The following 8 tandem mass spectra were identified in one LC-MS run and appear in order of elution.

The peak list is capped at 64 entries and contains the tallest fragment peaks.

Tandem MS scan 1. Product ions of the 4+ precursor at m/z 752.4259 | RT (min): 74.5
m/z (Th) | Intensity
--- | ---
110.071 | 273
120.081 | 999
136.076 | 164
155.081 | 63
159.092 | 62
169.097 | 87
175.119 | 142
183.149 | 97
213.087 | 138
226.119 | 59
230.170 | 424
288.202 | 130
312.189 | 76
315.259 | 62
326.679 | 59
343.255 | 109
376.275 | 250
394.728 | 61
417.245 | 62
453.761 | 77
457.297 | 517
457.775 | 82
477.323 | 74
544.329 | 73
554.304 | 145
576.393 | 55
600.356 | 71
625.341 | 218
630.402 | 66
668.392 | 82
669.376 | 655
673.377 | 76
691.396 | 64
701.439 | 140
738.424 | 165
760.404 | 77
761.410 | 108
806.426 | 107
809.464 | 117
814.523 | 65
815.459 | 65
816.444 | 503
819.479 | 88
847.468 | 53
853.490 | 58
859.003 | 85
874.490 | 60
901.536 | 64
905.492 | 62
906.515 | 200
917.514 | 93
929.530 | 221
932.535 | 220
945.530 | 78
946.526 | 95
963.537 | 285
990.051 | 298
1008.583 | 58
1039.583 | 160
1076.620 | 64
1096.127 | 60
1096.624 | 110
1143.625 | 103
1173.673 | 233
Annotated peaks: y1 = 175.119; y2 = 288.202; y3 = 417.245; y4 = 554.304; y5 = 625.341; y6 = 738.424; y7 = 809.464; y8 = 906.515; y8++ = 453.761; y9 = 963.537; y10 = 1076.620; y11 = 1173.673; y14++ = 859.003; y15++ = 932.535; y16++ = 990.051; y17++ = 1039.583; y18++ = 1096.127; b1 = 343.255; b2 = 457.297; b4 = 669.376; b5 = 816.444; b6 = 929.530; b8 = 1143.625; b12++ = 917.514; y9-H2O = 945.530; a1 = 315.259; a6 = 901.536; int GP = 155.081; int PA = 169.097; int PN[Deamidated] = 213.087; int GPA = 226.119; int GK[TMT6plex]E = 544.329; int FGK[TMT6plex]E = 691.396; Imm-H = 110.071; Imm-F = 120.081; tag ion = 230.170; y18++ isotope = 1096.624
Suggested sequence: [TMT6plex]-LNPN[Deamidated]FLVDFGK[TMT6plex]EPLGPALAHELR 0.95

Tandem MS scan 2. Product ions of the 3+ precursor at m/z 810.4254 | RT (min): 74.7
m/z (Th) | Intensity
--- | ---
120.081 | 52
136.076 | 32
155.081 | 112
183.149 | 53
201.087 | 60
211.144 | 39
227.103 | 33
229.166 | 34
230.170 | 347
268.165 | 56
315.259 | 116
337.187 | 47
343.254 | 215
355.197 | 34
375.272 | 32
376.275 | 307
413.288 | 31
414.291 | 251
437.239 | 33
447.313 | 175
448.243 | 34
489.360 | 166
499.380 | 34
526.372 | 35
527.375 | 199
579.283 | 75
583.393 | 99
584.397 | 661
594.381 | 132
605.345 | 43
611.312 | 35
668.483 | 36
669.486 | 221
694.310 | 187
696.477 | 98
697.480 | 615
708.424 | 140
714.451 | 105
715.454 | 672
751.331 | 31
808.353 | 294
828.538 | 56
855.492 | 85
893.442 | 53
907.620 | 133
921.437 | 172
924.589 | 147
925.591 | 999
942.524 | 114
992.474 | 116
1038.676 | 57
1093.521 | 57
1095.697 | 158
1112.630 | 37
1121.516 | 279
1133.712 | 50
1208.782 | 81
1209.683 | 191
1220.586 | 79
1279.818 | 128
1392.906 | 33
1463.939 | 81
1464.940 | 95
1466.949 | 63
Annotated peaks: y1 = 376.275; y2 = 447.313; y3 = 594.381; y4 = 708.424; y5 = 855.492; y6 = 942.524; y8 = 1112.630; y9 = 1209.683; y9++ = 605.345; b2 = 448.243; b3 = 579.283; b4 = 694.310; b5 = 751.331; b6 = 808.353; b7 = 921.437; b8 = 992.474; b9 = 1121.516; b10 = 1220.586; a7 = 893.442; a9 = 1093.521; int PGL = 268.165; int PGLS = 355.197; Imm-F = 120.081; tag ion = 230.170
Suggested sequence: [TMT6plex]-SMMN[Deamidated]GGLAEVPGLSFNFAK[TMT6plex] 0.99

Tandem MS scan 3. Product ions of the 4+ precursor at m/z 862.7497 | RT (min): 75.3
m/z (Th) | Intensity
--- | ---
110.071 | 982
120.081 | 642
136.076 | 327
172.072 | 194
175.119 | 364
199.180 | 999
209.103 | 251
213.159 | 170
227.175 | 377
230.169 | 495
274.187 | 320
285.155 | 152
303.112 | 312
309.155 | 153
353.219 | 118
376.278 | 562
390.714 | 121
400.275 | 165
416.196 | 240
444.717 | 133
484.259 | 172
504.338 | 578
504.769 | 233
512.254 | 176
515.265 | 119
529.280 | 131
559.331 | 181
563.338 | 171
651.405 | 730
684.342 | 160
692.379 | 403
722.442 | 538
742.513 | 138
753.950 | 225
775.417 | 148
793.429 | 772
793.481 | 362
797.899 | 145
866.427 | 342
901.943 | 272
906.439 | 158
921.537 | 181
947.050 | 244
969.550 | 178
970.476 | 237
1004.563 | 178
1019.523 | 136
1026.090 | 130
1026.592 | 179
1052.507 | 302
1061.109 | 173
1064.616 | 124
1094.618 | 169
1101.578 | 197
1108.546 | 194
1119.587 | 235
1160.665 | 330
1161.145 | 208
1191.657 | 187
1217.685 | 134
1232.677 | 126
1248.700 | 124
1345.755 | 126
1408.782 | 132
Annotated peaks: y1 = 376.278; y2 = 504.338; y3 = 651.405; y4 = 722.442; y5 = 793.481; y6 = 921.537; y9 = 1160.665; y11 = 1408.782; y14++ = 969.550; y15++ = 1026.090; y16++ = 1094.618; y18++ = 1191.657; b2 = 227.175; b5 = 529.280; y21-NH3++ = 1345.755; b5-NH3 = 512.254; a2 = 199.180; int GN = 172.072; int IV = 213.159; int LGN = 285.155; int GNM = 303.112; int LGNM = 416.196; Imm-H = 110.071; Imm-F = 120.081; tag ion = 230.169; y15++ isotope = 1026.592
Suggested sequence: LLGNMIVIVLGHHLGK[TMT6plex]DFTPAAQAAFQK[TMT6plex] 0.99

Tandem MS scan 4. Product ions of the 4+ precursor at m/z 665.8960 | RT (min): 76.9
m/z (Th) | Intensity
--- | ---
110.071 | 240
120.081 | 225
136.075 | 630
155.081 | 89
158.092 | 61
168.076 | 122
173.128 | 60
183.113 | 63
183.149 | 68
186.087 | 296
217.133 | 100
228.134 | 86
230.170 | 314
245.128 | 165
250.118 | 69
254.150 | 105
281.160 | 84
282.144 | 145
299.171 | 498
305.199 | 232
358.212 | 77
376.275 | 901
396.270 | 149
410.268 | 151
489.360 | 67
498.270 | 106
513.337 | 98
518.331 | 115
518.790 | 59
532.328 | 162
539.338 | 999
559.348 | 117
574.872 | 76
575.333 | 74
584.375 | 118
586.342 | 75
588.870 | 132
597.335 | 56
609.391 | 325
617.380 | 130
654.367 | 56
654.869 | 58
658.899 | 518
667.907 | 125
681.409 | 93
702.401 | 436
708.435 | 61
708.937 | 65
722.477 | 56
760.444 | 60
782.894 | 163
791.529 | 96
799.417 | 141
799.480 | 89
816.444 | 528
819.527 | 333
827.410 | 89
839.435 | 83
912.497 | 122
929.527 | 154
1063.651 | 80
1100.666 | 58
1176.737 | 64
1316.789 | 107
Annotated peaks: y1 = 376.275; y2 = 539.338; y3 = 702.401; y4 = 816.444; y5 = 929.527; b2 = 186.087; b3 = 299.171; b9++ = 559.348; b11++ = 681.409; y4-NH3 = 799.417; y5-NH3 = 912.497; b2-H2O = 168.076; b3-H2O = 281.160; b3-NH3 = 282.144; b9-NH3 = 1100.666; a2 = 158.092; int PG = 155.081; int PF-CO = 217.133; int LN = 228.134; int PF = 245.128; int LPF = 358.212; int PGPK[TMT6plex] = 609.391; int PGPK[TMT6plex]PL = 819.527; Imm-F = 120.081; Imm-Y = 136.075; tag ion = 230.170
Suggested sequence: QGIPGPK[TMT6plex]PLPFLGTVLNYYK[TMT6plex] 0.90

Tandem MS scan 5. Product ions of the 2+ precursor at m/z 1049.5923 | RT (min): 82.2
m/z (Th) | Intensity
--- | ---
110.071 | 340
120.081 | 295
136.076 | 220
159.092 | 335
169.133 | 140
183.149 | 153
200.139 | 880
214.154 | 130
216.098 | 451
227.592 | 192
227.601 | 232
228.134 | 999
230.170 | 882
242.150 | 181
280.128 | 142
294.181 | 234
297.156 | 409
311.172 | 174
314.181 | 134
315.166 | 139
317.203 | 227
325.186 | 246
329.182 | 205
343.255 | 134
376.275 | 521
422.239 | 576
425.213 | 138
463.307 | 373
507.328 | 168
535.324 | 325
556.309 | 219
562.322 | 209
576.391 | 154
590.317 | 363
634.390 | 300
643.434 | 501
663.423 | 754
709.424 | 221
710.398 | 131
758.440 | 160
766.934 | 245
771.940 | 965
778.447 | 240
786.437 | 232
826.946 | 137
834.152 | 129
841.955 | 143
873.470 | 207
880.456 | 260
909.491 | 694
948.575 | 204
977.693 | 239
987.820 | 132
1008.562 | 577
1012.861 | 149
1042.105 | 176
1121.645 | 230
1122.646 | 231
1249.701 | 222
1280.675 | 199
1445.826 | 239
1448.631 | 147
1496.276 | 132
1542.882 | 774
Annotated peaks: y1 = 376.275; y2 = 463.307; y3 = 576.391; y4 = 663.423; y5 = 778.447; y6 = 909.491; y7 = 1008.562; y8 = 1121.645; y9 = 1249.701; y11 = 1445.826; y12 = 1542.882; y12++ = 771.940; b2 = 228.134; b3 = 315.166; b5 = 556.309; b3-H2O = 297.156; b4-H2O = 425.213; a2 = 200.139; int QL-CO = 214.154; int SQ = 216.098; int QL = 242.150; int PPV = 294.181; int LSQ-H2O = 311.172; int PVQ = 325.186; int LSQ = 329.182; int PPVQ = 422.239; int PPVQI = 535.324; int PPVQIV = 634.390; tag ion = 230.170; y8 isotope = 1122.646
Suggested sequence: NLSQLPPVQIVMDSLSK[TMT6plex] 0.99

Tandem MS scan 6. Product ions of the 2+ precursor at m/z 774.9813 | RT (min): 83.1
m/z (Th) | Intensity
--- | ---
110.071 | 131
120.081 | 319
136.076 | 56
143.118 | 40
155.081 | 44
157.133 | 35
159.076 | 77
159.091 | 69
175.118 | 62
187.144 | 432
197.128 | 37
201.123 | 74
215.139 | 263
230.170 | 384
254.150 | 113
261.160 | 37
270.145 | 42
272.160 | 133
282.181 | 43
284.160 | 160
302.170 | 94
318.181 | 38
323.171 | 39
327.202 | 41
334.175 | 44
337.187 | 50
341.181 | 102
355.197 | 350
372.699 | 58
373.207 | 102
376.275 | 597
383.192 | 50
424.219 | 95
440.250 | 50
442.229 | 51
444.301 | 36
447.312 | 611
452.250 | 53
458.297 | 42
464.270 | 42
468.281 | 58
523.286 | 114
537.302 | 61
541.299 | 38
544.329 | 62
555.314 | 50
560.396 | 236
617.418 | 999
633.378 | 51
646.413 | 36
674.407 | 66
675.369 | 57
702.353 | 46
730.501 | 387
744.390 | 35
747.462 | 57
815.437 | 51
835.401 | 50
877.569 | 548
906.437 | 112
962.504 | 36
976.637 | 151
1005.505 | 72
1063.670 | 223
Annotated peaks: y1 = 376.275; y2 = 447.312; y3 = 560.396; y4 = 617.418; y5 = 730.501; y6 = 877.569; y7 = 976.637; y8 = 1063.670; b2 = 215.139; b3 = 302.170; b4 = 373.207; b2-H2O = 197.128; b3-H2O = 284.160; b4-H2O = 355.197; b5-H2O = 468.281; b6-H2O = 555.314; a2 = 187.144; int SA = 159.076; int IS = 201.123; int ISA-H2O = 254.150; int FL = 261.160; int ISA = 272.160; int FLG = 318.181; int SVF = 334.175; Imm-F = 120.081; tag ion = 230.170
Suggested sequence: TISALSVFLGLAK[TMT6plex] 0.99

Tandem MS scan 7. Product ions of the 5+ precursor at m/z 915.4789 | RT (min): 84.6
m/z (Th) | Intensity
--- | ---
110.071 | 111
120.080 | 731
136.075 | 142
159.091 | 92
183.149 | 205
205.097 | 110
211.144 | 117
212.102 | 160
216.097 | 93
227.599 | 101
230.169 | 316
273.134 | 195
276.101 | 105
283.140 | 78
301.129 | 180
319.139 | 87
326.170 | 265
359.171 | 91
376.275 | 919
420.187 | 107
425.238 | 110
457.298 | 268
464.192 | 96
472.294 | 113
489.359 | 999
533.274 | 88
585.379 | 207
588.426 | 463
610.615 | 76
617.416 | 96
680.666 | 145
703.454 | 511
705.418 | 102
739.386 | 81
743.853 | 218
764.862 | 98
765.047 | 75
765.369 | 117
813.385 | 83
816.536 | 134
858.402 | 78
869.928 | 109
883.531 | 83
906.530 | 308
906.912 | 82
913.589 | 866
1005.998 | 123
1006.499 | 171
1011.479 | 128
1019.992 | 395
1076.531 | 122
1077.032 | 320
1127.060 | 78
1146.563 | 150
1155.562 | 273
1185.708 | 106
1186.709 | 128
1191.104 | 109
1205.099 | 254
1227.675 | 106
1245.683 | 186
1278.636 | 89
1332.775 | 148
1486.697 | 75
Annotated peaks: y1 = 376.275; y2 = 489.359; y3 = 588.426; y4 = 703.454; y5 = 816.536; y6 = 913.589; y6++ = 457.298; y9 = 1185.708; y10 = 1332.775; b2 = 301.129; b3 = 464.192; b10 = 1486.697; b10++ = 743.853; b15++ = 1019.992; b16++ = 1076.531; b17++ = 1127.060; b18++ = 1155.562; b19++ = 1205.099; b20++ = 1278.636; b15-NH3++ = 1011.479; b18-H2O++ = 1146.563; a2 = 273.134; int PL-CO = 183.149; int FG = 205.097; int PL = 211.144; int NP = 212.102; int NT = 216.097; int FGN = 319.139; int PLD = 326.170; int FGNT = 420.187; int PLDV = 425.238; Imm-H = 110.071; Imm-F = 120.080; Imm-Y = 136.075; Imm-W = 159.091; tag ion = 230.169; y9 isotope = 1186.709
Suggested sequence: NWYQGDNHNK[TMT6plex]PMNPLITGVFGATAGAASVFGNTPLDVIK[TMT6plex] 0.90

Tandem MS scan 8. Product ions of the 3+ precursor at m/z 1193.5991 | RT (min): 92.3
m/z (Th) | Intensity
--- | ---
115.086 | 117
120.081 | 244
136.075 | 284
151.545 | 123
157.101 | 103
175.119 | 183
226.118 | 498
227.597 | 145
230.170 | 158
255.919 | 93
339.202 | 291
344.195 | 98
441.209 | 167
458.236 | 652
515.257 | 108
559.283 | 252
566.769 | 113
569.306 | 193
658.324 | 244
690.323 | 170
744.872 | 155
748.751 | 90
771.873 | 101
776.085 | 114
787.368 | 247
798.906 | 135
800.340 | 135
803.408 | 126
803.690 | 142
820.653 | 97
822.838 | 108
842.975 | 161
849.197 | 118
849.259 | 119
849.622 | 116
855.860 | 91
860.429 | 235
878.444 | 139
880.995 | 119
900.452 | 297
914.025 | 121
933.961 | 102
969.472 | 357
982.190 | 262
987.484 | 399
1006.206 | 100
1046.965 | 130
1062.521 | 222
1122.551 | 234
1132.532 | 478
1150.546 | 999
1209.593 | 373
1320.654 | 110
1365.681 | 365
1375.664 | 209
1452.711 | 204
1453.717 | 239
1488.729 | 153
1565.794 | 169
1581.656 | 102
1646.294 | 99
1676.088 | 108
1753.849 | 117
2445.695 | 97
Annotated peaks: y1 = 175.119; y4 = 458.236; y5 = 559.283; y6 = 690.323; y7 = 803.408; y8 = 860.429; y10 = 1062.521; y11 = 1209.593; y13 = 1365.681; y14 = 1452.711; y15 = 1565.794; b4 = 658.324; b5 = 787.368; b6 = 900.452; b7 = 987.484; b8 = 1150.546; b10 = 1375.664; b11 = 1488.729; y4-NH3 = 441.209; b7-H2O = 969.472; b8-H2O = 1132.532; a8 = 1122.551; int PQ = 226.118; int PQL = 339.202; Imm-F = 120.081; Imm-Y = 136.075; tag ion = 230.170; y14 isotope = 1453.717
Suggested sequence: [TMT6plex]-SPEDELSYPQLFTAGM[Oxidation]LSGVFTTGIMTPGER isolated at M+2 0.90

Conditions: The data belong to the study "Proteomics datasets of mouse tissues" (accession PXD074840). Organism of origin: Mus musculus. Tissue lysis in RIPA, acetone precipitation, trypsin digestion, TMT11plex labelling, ZIC-HILIC glycopeptide enrichment; Vanquish Neo nanoLC, Orbitrap Exploris 240, DDA stepped HCD. Experimental condition: strain: C57BL/6N; sex: male and female mixed in TMT set. Proteins were digested with trypsin. Which instrument and fragmentation? Orbitrap Exploris 240 and HCD.